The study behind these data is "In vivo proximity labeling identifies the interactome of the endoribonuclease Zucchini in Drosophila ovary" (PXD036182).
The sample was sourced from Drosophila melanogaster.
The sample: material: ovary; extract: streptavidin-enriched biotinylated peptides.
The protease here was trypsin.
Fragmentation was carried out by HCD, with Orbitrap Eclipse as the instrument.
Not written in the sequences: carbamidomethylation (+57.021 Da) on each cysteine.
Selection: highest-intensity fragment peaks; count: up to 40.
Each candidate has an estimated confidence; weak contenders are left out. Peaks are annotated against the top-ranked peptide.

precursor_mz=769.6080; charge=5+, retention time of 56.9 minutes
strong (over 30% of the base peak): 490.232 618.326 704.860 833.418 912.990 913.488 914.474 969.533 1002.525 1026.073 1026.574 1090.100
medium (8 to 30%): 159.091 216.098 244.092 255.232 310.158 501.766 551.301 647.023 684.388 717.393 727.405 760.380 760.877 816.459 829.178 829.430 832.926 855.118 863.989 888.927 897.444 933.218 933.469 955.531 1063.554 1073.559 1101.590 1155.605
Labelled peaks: 490.232 y4, 618.326 y5 +K, 717.393 y6 +V, 816.459 y7 +V, 1002.525 y9 +GE, 501.766 y9^2, 1101.590 y10 +V, 551.301 y10^2, 704.860 y13^2 +GSY, 833.418 y15^2 +EQ, 897.444 y16^2 +Q, 244.092 b2 +NE, 912.990 b15^2, 969.533 b16^2 +L, 1026.073 b17^2 +L, 684.388 b17^3, 1090.100 b18^2 +Q, 760.380 y14-NH3^2, 888.927 y16-NH3^2, 216.098 a2, 760.877 y14-NH3^2 M+1, 913.488 b15^2 M+1, 1026.574 b17^2 M+1
First choice: NELNAKVRMLREELQLLQEQGSYVGEVVKPMDK
Confidence in the match: 0.90
Calculated mass: 3843.0023 Da
Error: +0.3 ppm
Share of listed intensity explained: 71%
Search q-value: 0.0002
Source protein: 26S proteasome regulatory subunit 8 (Rpt6, O18413)
Location: 49-81
Taxon: Drosophila melanogaster